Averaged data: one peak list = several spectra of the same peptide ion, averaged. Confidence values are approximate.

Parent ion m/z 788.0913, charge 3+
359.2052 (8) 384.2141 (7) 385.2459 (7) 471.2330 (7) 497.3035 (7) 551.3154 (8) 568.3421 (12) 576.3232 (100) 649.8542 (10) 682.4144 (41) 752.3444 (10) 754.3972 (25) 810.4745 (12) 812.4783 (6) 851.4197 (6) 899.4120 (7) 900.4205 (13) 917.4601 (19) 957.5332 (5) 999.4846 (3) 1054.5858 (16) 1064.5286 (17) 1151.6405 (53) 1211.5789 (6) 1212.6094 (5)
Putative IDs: {"NVVALADAYFFPPFQPSLLPR": "secure, 99%"}
Modified residues: none
Explained intensity: 87%
Residues whose order the peaks leave open: N1-A4, D7-A8, P16-L18, L19-R21
Ion assignments:
384.2141  b4+
385.2459  y3+
497.3035  b5+
551.3154  b6-NH3+
568.3421  b6+
576.3232  y10++
649.8542  y11++
682.4144  y6+
754.3972  b8+
810.4745  y7+
900.4205  b9-NH3+
917.4601  b9+
957.5332  y8+
1054.5858  y9+
1064.5286  b10+
1151.6405  y10+
1211.5789  b11+

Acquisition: Sampled organism(s): Zea mays. MS/MS fragmentation: CID.